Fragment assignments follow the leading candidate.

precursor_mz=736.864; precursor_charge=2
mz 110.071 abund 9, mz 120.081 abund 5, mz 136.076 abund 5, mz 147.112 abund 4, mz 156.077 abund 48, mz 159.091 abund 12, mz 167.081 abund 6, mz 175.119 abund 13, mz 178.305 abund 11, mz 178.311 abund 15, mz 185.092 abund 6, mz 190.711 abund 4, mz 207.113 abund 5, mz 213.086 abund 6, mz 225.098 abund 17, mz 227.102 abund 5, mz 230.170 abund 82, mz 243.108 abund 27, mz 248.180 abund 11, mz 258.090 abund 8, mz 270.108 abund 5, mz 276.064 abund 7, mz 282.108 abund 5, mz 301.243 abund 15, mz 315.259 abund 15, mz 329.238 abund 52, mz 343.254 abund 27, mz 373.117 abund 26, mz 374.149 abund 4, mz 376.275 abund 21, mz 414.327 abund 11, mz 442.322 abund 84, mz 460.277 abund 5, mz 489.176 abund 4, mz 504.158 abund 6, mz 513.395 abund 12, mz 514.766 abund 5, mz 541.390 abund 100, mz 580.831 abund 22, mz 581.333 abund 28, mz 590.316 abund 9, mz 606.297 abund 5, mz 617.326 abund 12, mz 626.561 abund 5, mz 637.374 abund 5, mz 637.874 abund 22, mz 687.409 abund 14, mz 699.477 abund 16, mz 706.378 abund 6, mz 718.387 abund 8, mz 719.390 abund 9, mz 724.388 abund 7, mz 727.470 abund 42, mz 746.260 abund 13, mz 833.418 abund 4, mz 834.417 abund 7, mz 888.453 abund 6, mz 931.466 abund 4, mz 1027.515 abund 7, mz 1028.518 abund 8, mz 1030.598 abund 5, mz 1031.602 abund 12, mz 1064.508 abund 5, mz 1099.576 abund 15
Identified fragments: 156.077 (y1); 243.108 (y2); 374.149 (y3); 489.176 (y4); 746.260 (y6); 329.238 (b1); 442.322 (b2); 541.390 (b3); 727.470 (b4); 1099.576 (b7); 225.098 (y2-H2O); 301.243 (a1); 414.327 (a2); 513.395 (a3); 699.477 (a4); 258.090 (internal PC[+57.0215]); 276.064 (internal C[+57.0215]D); 373.117 (internal PC[+57.0215]D); 504.158 (internal PC[+57.0215]DM); 110.071 (H immonium); 159.091 (W immonium); 230.170 (cleaved tag)
Putative peptide: [+229.1629]-VLVWPC[+57.0215]DMSH (firm)
Mods: a TMT 6/10/11-plex tag on the N-terminus and carbamidomethylation on C6 | Molecular formula: C63[13C]4H102N15[15N]O17S2 | Calculated monoisotopic mass: 1471.7155 Da | Intensity explained: 61% | Backbone bonds with an ion: 8 of 9 | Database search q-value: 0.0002 | Protein: UDP-glucuronosyltransferase 2A3 (Ugt2a3, Q8BWQ1)

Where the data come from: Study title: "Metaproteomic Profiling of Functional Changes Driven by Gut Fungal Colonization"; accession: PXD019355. Species sampled: Mus musculus. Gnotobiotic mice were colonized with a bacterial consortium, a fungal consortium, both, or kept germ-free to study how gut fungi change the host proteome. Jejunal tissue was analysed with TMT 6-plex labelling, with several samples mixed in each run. Sample conditions: material: jejunal tissue. Cleavage enzyme: trypsin. Recorded with HCD fragmentation (instrument: Orbitrap Fusion Lumos).